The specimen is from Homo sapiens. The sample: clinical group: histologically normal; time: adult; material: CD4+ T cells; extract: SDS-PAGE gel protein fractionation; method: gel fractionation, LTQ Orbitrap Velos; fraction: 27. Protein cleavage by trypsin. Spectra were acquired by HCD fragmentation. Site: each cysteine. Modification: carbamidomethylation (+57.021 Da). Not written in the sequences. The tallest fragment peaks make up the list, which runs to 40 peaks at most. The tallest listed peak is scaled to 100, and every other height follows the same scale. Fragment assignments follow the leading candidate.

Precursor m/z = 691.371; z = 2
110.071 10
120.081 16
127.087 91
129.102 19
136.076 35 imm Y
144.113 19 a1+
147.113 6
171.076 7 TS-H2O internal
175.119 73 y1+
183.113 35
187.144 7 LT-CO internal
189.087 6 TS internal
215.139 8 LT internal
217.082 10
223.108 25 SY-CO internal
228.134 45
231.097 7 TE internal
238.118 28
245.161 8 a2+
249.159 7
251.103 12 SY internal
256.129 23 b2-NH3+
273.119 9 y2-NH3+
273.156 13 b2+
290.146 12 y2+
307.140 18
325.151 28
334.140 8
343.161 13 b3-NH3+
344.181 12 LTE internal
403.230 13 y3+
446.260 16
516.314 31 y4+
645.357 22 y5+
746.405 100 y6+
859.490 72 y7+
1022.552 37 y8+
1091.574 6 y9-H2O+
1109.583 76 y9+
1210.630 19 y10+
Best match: [Carbamyl]-KTSYLTELIDR 99%
Modifications: carbamylation on the N-terminus | Calculated monoisotopic mass: 1380.7249 Da | Intensity explained: 66% | Precursor neutral mass: 1380.727 Da